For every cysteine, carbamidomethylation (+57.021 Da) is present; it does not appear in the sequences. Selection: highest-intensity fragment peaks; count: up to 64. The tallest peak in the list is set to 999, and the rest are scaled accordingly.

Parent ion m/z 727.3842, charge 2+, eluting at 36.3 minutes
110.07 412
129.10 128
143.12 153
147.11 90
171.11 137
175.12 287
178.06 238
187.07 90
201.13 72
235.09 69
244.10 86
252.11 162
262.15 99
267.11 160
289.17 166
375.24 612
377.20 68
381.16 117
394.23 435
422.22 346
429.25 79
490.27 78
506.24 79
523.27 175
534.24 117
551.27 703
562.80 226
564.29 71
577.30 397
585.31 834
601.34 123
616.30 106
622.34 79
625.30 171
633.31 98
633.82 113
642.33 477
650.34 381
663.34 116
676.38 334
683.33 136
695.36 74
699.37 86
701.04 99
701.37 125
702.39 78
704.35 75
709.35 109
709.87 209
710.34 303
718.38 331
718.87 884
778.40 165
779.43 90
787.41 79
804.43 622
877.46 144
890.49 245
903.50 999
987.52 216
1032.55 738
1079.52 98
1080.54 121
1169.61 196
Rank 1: GLNHEVQVSDLSR - fairly confident; or LSEHGDLTPEISR - doubtful
Precursor error: +14.9 ppm
Matched intensity: 74%
Cleavages seen: 11 of 12
Neutral mass: 1452.754 Da
Order not fixed by the main ion series: G1-L2
Matched peaks for the leading candidate:
immonium H: 110.07
a_2: 143.12
b_2: 171.11
y_1: 175.12
int LS: 201.13
int NH: 252.11
y_2: 262.15
int HE: 267.11
y_3: 375.24
int NHE: 381.16
a_4: 394.23
b_4: 422.22
y_4: 490.27
a_5: 523.27
b_5-NH3: 534.24
b_5: 551.27
y_5: 577.30
y_10++: 585.31
a_6: 622.34
b_6-NH3: 633.31
y_11-NH3++: 633.82
y_11++: 642.33
b_6: 650.34
y_6: 676.38
p-H2O++: 718.38
p-NH3++: 718.87
b_7: 778.40
y_7-NH3: 787.41
y_7: 804.43
b_8: 877.46
y_8: 903.50
y_9: 1032.55
b_10: 1079.52
y_10: 1169.61

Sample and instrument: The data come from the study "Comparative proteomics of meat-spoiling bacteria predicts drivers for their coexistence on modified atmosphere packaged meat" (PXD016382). Sample conditions: material: bacterial cells; medium: meat simulation medium; time: exponential growth phase. Enzymatic digestion was performed using trypsin. How were the spectra acquired? On Q Exactive HF-X, using HCD.